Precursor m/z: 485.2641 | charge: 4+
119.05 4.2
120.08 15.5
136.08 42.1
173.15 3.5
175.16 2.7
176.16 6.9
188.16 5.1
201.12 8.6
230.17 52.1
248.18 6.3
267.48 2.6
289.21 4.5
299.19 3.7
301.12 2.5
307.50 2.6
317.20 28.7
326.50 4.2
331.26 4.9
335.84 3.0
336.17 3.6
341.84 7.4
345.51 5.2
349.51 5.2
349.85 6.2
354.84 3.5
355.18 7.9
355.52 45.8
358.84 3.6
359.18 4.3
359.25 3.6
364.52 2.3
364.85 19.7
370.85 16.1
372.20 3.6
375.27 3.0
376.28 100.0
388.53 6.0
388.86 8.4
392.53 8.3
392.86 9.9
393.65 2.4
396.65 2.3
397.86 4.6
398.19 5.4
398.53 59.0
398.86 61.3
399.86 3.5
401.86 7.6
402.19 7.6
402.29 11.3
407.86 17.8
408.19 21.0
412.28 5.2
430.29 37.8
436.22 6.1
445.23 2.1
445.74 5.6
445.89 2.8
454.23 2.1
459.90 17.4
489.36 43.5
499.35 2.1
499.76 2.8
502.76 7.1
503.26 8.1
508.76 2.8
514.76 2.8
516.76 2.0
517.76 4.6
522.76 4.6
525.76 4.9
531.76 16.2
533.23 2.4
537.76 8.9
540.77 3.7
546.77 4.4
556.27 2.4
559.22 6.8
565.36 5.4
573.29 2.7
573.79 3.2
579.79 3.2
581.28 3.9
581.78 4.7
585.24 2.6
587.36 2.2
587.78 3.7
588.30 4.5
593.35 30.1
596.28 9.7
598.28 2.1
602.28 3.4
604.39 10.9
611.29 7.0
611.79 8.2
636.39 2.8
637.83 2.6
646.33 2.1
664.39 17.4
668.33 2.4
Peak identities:
- 376.28: y1
- 489.36: y2
- 604.39: y3
- 514.76: y7++
- 588.30: y8++
- 637.83: y9++
- 317.20: b1
- 430.29: b2
- 593.35: b3
- 664.39: b4
- 359.25: y1-NH3
- 587.36: y3-NH3
- 412.28: b2-H2O
- 289.21: a1
- 402.29: a2
- 565.36: a3
- 636.39: a4
- 120.08: imm(F)
- 136.08: imm(Y)
- 230.17: cleaved tag
Top hit: (+229.16)-SIYAVFGSEIDLK(+229.16) with a calcium ion in place of two protons (+37.947 Da) (unlocalised)
Estimated probability: 0.90
Observed mass: 1937.027 Da

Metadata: Organism: Mus musculus. Experimental condition: strain: C57BL/6 background; material: tibialis anterior muscle; health: mixed: healthy and Duchenne muscular dystrophy models; time: 16 weeks of age; multiplexed genotypes: wild type, mdx, mdx52 (3 mice each); fraction: IEF fraction 47. The digestion used trypsin. Instrument = Q Exactive; fragmentation = HCD.